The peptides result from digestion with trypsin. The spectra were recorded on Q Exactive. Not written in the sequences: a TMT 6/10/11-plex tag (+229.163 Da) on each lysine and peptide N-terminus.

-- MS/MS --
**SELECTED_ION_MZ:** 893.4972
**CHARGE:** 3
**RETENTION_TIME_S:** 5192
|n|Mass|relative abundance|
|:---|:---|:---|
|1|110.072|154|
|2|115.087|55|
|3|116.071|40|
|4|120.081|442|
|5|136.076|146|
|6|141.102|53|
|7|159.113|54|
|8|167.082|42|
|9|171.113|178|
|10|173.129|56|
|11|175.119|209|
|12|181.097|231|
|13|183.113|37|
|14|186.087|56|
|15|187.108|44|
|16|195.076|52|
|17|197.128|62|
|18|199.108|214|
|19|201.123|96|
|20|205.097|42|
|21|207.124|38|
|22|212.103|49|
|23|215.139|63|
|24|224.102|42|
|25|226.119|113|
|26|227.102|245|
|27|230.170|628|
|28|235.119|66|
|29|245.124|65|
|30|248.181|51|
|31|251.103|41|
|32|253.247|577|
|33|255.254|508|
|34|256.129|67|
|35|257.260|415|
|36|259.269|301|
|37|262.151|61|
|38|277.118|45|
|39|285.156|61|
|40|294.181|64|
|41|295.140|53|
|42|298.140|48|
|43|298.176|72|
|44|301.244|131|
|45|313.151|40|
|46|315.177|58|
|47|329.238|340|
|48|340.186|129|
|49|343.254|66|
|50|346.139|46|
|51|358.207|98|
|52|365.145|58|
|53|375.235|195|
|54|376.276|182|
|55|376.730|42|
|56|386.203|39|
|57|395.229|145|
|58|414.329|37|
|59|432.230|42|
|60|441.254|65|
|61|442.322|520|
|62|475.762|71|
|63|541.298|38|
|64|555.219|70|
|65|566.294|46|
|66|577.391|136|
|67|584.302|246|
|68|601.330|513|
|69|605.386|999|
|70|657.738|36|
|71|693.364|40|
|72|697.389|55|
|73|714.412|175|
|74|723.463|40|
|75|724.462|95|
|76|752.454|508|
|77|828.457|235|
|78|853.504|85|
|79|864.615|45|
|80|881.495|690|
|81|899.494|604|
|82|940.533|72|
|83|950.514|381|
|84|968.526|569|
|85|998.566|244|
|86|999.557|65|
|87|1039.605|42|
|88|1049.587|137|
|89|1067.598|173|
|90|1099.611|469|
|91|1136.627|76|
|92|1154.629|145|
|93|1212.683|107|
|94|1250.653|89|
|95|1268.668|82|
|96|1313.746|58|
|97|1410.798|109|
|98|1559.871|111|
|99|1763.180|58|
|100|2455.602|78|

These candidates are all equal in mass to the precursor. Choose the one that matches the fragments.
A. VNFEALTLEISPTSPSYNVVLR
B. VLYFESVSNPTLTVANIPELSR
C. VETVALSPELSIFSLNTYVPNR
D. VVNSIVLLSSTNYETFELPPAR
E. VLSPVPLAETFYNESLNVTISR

B

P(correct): 0.99
Matched peaks: 605.386 = b3 | 881.495 = b5 | 230.170 = cleaved tag | 899.494 = y8 | 968.526 = b6 | 442.322 = b2 | 601.330 = y5 | 752.454 = b4 | 1099.611 = y10 | 120.081 = immonium F | 950.514 = b6-H2O | 329.238 = b1 | 584.302 = y5-NH3 | 227.102 = int. PE | 998.566 = y9 | 828.457 = y7 | 181.097 = int. PT-H2O | 199.108 = int. PT | 175.119 = y1 | 375.235 = y3 | 171.113 = int. VA | 714.412 = y6 | 1067.598 = b7 | 136.076 = immonium Y | 1154.629 = b8 | 1049.587 = b7-H2O | 577.391 = a3 | 301.244 = a1 | 340.186 = int. IPE | 1410.798 = y13 | 1212.683 = y11 | 358.207 = y3-NH3 | 201.123 = int. TV | 724.462 = a4 | 1250.653 = b9-H2O | 853.504 = a5 | 1268.668 = b9 | 1136.627 = b8-H2O | 940.533 = a6 | 245.124 = y2-NH3 | 215.139 = int. TL | 197.128 = int. TL-H2O | 285.156 = int. VAN | 262.151 = y2 | 1313.746 = y12 | 186.087 = int. AN | 173.129 = int. TV-CO | 697.389 = y6-NH3 | 159.113 = int. SV-CO | 295.140 = int. NPT-H2O | 212.103 = int. NP | 277.118 = int. FE | 187.108 = int. SV | 1039.605 = a7 | 313.151 = int. NPT | 386.203 = int. TVAN | 541.298 = y10-H2O^2+ | 414.329 = a2 | 183.113 = int. TV-H2O